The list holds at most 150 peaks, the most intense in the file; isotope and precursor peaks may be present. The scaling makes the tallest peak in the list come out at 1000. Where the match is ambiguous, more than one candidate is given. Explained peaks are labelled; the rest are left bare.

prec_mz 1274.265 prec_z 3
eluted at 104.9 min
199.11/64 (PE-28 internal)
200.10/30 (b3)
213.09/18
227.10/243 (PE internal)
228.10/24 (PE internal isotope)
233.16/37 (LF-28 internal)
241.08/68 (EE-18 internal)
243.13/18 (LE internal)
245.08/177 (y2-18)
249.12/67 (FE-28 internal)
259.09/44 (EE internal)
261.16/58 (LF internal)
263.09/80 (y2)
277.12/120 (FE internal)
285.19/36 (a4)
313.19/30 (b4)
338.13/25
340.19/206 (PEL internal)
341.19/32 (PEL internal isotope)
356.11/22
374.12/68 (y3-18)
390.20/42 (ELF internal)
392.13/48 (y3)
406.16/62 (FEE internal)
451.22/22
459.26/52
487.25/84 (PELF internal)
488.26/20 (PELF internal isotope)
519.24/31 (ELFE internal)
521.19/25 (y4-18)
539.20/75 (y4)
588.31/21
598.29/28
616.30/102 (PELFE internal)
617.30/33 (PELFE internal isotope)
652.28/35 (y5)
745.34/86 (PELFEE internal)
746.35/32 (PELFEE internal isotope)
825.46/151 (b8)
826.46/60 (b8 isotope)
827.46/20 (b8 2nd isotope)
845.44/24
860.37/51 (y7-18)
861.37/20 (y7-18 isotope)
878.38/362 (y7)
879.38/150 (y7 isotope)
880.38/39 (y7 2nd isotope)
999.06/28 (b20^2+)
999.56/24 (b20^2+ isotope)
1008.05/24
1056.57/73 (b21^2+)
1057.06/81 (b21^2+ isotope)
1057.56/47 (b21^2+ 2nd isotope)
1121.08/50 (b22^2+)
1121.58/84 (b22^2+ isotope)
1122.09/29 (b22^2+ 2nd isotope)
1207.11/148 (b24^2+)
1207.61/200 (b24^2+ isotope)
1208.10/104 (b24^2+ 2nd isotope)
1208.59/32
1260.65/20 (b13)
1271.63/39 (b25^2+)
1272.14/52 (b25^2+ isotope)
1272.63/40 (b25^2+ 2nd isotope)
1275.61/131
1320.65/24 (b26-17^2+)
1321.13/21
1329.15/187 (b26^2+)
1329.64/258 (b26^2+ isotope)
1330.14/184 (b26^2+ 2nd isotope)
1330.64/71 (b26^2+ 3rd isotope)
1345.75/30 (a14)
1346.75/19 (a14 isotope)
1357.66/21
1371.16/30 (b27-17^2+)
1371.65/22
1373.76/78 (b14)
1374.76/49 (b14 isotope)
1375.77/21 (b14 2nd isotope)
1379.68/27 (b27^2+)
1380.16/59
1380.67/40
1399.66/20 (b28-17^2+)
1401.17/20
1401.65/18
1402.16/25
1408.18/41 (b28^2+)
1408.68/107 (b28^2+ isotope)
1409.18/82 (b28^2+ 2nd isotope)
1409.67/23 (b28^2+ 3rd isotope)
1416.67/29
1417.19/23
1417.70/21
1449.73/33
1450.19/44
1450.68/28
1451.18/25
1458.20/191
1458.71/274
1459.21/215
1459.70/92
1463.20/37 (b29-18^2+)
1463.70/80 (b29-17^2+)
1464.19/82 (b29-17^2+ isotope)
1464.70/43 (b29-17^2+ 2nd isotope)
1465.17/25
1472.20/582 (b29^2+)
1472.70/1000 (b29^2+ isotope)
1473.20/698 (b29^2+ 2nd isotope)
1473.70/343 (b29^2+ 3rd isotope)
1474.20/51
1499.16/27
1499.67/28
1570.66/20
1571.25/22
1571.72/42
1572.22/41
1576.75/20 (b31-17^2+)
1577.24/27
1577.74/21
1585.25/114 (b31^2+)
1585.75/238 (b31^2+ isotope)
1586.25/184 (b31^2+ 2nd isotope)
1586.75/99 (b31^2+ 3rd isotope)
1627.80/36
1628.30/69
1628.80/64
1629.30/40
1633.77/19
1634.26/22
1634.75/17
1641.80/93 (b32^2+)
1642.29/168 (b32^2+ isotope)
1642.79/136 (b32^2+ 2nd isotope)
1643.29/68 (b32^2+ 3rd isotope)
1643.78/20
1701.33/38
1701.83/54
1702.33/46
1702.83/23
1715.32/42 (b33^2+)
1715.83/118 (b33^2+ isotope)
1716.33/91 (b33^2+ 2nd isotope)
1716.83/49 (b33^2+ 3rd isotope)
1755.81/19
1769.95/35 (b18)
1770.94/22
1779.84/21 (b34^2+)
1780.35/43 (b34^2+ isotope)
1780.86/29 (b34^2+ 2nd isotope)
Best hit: AAGLLENRPPPGSLPIGEARDEGDEDTGQPELFEED
ID confidence: 99%
Chemical formula: C162H250N44O63
Calculated mass: 3819.7711 Da
Matched intensity: 80%
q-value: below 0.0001
Source protein: Segregation and condensation protein B (scpB, Q5LQJ0)
Measured neutral mass: 3819.773 Da
Order taken from the database: A1-G3, L5-R8, P9-S13, P15-E18, A19-R20, G23-D24, P30-E31, E35-D36

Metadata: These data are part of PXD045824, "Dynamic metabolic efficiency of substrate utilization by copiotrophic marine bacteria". Organisms in this study: Alteromonas macleodii and Ruegeria pomeroyi DSS-3. Peptides were produced with trypsin as the protease. Acquisition instrument: Orbitrap Fusion.